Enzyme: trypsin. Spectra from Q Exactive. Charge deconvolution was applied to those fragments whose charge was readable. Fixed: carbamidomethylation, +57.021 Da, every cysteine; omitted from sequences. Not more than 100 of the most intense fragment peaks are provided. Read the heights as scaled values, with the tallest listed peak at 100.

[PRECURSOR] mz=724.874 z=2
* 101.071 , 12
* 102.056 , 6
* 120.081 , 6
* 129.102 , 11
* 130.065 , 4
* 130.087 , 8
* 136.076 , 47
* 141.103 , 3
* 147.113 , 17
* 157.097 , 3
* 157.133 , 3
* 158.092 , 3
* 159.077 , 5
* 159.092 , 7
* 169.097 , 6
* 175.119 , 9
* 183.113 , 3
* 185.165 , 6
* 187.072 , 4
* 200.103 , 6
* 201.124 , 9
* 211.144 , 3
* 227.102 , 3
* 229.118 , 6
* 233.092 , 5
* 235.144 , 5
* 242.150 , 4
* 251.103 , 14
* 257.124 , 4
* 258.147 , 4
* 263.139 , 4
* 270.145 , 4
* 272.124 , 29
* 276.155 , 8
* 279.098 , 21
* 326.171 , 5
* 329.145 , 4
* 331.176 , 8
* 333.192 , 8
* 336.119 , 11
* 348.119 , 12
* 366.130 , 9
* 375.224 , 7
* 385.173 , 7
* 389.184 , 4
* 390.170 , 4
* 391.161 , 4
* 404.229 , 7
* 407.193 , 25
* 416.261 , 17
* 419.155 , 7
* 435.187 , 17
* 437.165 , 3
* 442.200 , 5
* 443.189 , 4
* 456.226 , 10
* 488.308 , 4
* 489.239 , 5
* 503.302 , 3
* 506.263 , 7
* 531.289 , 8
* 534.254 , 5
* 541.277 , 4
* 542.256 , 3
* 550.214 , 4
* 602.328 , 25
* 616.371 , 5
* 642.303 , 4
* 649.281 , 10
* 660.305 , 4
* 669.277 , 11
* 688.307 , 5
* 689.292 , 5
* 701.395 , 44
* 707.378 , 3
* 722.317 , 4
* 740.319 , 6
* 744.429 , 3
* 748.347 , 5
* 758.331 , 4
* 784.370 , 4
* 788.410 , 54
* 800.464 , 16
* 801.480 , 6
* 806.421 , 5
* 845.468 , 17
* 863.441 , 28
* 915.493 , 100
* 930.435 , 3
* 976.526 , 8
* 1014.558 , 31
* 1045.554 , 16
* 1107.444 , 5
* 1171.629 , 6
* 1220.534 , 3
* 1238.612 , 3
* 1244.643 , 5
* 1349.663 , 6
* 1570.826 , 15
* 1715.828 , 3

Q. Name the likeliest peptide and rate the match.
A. VGDYVDVVADAAVR
Probability: 99%
Not ruled out: -

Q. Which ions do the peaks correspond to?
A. a2 at 129.102, Y immonium at 136.076, b2 at 157.097, y1-NH3 at 158.092, y1 at 175.119, int. AAV at 242.150, b3 at 272.124, int. ADAA at 329.145, int. GDY at 336.119, a4 at 407.193, y4 at 416.261, b4 at 435.187, a5 at 506.263, y5 at 531.289, b5 at 534.254, y6 at 602.328, b6 at 649.281, y7 at 701.395, b7 at 748.347, y8 at 800.464, y9 at 915.493, y10 at 1014.558, y13 at 1349.663

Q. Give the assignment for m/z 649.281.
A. Assignment for m/z 649.281: b6, i.e. the first 6 residues (VGDYVD), charge 1+.

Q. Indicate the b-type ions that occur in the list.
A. b2, b3, b4, b5, b6 and b7.

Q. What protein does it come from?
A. 60S ribosomal protein L21E, putative (Tb11.0880, Q4FKD4), residues 36 to 49 (not unique: other genes encoding it, 1).

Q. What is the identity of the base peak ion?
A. That peak, m/z 915.493, is y9: the last 9 residues (DVVADAAVR), charge 1+.